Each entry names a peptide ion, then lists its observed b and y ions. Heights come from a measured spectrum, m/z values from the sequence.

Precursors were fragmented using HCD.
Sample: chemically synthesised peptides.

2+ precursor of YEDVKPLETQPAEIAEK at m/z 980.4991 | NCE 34
147.113 | 80 = y1
276.155 | 60 = y2
293.113 | 300 = b2
347.193 | 130 = y3
408.140 | 1000 = b3
460.277 | 100 = y4
507.209 | 90 = b4
538.269 | 10 = b9(2+)
589.319 | 60 = y5
602.298 | 30 = b10(2+)
635.304 | 20 = b5
663.351 | 40 = y12(2+)
727.398 | 100 = y13(2+)
732.356 | 20 = b6
757.409 | 410 = y7
776.933 | 10 = y14(2+)
885.468 | 20 = y8
986.515 | 110 = y9
1075.531 | 30 = b9
1115.558 | 60 = y10
1203.589 | 90 = b10
1228.642 | 50 = y11
1325.695 | 540 = y12
1453.790 | 60 = y13
1500.722 | 30 = b13

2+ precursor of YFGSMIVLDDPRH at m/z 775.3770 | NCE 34
156.077 | 260 = y1
311.139 | 110 = b2
368.160 | 60 = b3
409.231 | 1000 = y3
455.193 | 30 = b4
524.258 | 30 = y4
639.284 | 20 = y5
752.369 | 90 = y6
851.437 | 140 = y7
964.521 | 100 = y8
1095.562 | 30 = y9
1182.594 | 40 = y10
1239.615 | 80 = y11
1394.677 | 20 = b12

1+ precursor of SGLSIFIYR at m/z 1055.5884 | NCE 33
175.119 | 1000 = y1
338.182 | 260 = y2
345.177 | 300 = b4
451.266 | 200 = y3
598.335 | 220 = y4
605.329 | 580 = b6
718.413 | 210 = b7

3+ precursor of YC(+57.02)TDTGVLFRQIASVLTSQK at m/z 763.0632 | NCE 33
147.113 | 90 = y1
275.171 | 90 = y2
324.101 | 380 = b2
362.203 | 180 = y3
425.149 | 30 = b3
463.251 | 210 = y4
540.176 | 30 = b4
576.335 | 160 = y5
615.862 | 50 = y11(2+)
675.404 | 50 = y6
689.396 | 100 = y12(2+)
745.938 | 190 = y13(2+)
762.436 | 160 = y7
795.472 | 80 = y14(2+)
823.983 | 270 = y15(2+)
833.473 | 150 = y8
874.507 | 420 = y16(2+)
932.020 | 330 = y17(2+)
946.557 | 30 = y9
982.544 | 1000 = y18(2+)
1062.560 | 210 = y19(2+)
1074.615 | 30 = y10

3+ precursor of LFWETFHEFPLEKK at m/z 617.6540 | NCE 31
147.113 | 130 = y1
261.160 | 190 = b2
275.208 | 190 = y2
307.697 | 10 = y5(2+)
404.250 | 60 = y3
514.282 | 90 = y8(2+)
517.334 | 30 = y4
587.816 | 40 = y9(2+)
614.387 | 220 = y5
638.340 | 210 = y10(2+)
702.862 | 270 = y11(2+)
761.456 | 160 = y6
795.901 | 1000 = y12(2+)
869.435 | 350 = y13(2+)
890.498 | 130 = y7
1027.557 | 160 = y8
1174.625 | 60 = y9
1275.673 | 60 = y10
1404.716 | 10 = y11

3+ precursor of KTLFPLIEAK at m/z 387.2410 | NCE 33
147.113 | 440 = y1
218.150 | 1000 = y2
230.150 | 70 = b2
294.181 | 30 = b5(2+)
335.710 | 90 = y6(2+)
343.234 | 270 = b3
347.193 | 350 = y3
407.265 | 30 = b7(2+)
460.277 | 760 = y4
490.302 | 850 = b4
573.361 | 300 = y5
587.355 | 130 = b5
670.413 | 190 = y6
700.439 | 60 = b6

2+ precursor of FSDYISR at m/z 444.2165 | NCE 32
175.119 | 130 = y1
235.108 | 100 = b2
262.151 | 120 = y2
350.135 | 70 = b3
375.235 | 200 = y3
538.298 | 640 = y4
653.325 | 780 = y5
740.357 | 1000 = y6

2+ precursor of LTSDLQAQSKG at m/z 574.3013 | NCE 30
204.134 | 118 = y2
215.139 | 515 = b2
291.166 | 162 = y3
417.198 | 132 = b4
419.225 | 147 = y4
490.262 | 338 = y5
618.321 | 206 = y6
731.405 | 206 = y7
846.432 | 235 = y8
933.464 | 1000 = y9
1034.511 | 265 = y10

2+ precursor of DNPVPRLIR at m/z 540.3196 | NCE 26
175.119 | 60 = y1
230.077 | 20 = b2
327.130 | 20 = b3
425.785 | 70 = y7(2+)
482.806 | 1000 = y8(2+)
654.441 | 20 = y5
905.520 | 40 = b8